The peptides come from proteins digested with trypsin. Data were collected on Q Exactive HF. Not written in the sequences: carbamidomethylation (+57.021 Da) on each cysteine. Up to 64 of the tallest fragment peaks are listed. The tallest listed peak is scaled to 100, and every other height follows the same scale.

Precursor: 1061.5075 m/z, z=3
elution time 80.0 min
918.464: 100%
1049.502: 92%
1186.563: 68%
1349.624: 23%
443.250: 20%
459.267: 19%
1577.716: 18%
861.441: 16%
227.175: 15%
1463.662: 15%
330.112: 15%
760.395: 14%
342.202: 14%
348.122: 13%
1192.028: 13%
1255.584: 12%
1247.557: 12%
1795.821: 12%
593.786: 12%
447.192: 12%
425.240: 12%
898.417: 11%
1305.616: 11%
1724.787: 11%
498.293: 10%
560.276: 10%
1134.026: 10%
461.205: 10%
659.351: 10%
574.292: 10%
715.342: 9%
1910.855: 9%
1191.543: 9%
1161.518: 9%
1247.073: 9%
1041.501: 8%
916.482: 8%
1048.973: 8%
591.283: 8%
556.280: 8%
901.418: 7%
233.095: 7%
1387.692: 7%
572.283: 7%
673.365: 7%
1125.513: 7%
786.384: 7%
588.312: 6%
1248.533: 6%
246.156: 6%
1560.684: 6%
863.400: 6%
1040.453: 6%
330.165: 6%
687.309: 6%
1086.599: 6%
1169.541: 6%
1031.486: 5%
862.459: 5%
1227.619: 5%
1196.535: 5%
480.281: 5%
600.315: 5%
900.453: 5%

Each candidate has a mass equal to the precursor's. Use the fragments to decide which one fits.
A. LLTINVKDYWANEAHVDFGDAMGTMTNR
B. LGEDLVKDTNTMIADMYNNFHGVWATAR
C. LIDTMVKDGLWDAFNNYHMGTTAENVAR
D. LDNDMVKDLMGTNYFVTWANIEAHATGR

The answer is C.

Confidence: very strong
Peaks accounted for: 227.175 (b2); 233.095 (TM internal); 246.156 (y2); 330.112 (DTM-H2O internal); 330.165 (IDT internal); 342.202 (b3); 348.122 (DTM internal); 425.240 (b4-H2O); 443.250 (b4); 447.192 (DTMV internal); 459.267 (y4); 461.205 (IDTM internal); 556.280 (b5-H2O); 574.292 (b5); 588.312 (y5); 593.786 (y11++); 659.351 (y6); 673.365 (b6); 760.395 (y7); 861.441 (y8); 898.417 (y16++); 900.453 (y9-H2O); 916.482 (b8); 918.464 (y9); 1031.486 (y10-H2O); 1040.453 (y18-NH3++); 1048.973 (y18++); 1049.502 (y10); 1086.599 (b10); 1125.513 (y20-NH3++); 1134.026 (y20++); 1169.541 (y11-NH3); 1186.563 (y11); 1191.543 (y21++); 1247.073 (y22-NH3++); 1255.584 (y22++); 1349.624 (y12); 1387.692 (b12); 1463.662 (y13); 1560.684 (y14-NH3); 1577.716 (y14); 1724.787 (y15); 1795.821 (y16); 1910.855 (y17)